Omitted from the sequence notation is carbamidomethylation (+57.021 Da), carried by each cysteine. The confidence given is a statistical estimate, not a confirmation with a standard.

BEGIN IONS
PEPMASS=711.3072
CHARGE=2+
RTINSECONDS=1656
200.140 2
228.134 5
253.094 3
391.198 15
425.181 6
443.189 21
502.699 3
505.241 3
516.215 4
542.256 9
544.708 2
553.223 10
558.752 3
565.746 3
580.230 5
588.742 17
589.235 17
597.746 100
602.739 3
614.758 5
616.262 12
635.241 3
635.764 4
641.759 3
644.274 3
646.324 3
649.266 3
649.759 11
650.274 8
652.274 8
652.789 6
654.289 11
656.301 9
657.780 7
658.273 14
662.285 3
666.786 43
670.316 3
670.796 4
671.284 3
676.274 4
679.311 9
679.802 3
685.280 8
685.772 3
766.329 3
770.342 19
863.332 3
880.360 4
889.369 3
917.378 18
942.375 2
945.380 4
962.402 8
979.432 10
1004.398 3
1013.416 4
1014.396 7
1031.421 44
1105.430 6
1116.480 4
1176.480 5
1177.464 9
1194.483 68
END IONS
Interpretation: NIYNM[+15.9949]NNVHDTA
Certainty: 0.99
PTMs: oxidation on M5; Error: -3.0 ppm; Protein match: Merozoite surface protein MSA180 (PF3D7_1014100, Q8IJQ4); Taxon: Plasmodium falciparum; Neutral mass: 1420.600 Da; Order taken from the database: none
Fragment matches: 200.140 = a2, 228.134 = b2, 253.094 = internal HD, 391.198 = b3, 425.181 = y4-H2O, 443.189 = y4, 505.241 = b4, 516.215 = y9++, 542.256 = y5, 558.752 = b9++, 565.746 = y10-CH4SO++, 588.742 = y10-H2O++, 589.235 = y10-NH3++, 597.746 = y10++, 616.262 = b10++, 652.274 = b5, 654.289 = y11++, 656.301 = y6, 657.780 = b11-H2O++, 658.273 = b11-NH3++, 666.786 = b11++, 679.311 = parent-CH4SO++, 770.342 = y7, 863.332 = b7-NH3, 880.360 = b7, 917.378 = y8, 962.402 = b8-NH3, 979.432 = b8, 1013.416 = y9-H2O, 1014.396 = y9-NH3, 1031.421 = y9, 1116.480 = b9, 1176.480 = y10-H2O, 1177.464 = y10-NH3, 1194.483 = y10

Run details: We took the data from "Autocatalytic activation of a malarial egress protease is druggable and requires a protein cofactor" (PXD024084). Organism(s): Plasmodium falciparum 3D7. The study examines how the malaria parasite egress protease SERA6 is activated at egress. Internally HA-tagged SERA6 (SERA6-mTAP) was immunoprecipitated from schizonts sampled over the course of egress. Coomassie-stained gel bands were analysed by peptide mapping to define the processed SERA6 species and co-purifying proteins. Sample details: material: schizonts (in human erythrocytes); extract: anti-HA immunoprecipitate, SDS-PAGE gel band; fraction: gel band J. The proteins underwent trypsin digestion. The measurements used Orbitrap Fusion Lumos as the mass spectrometer and CID for fragmentation.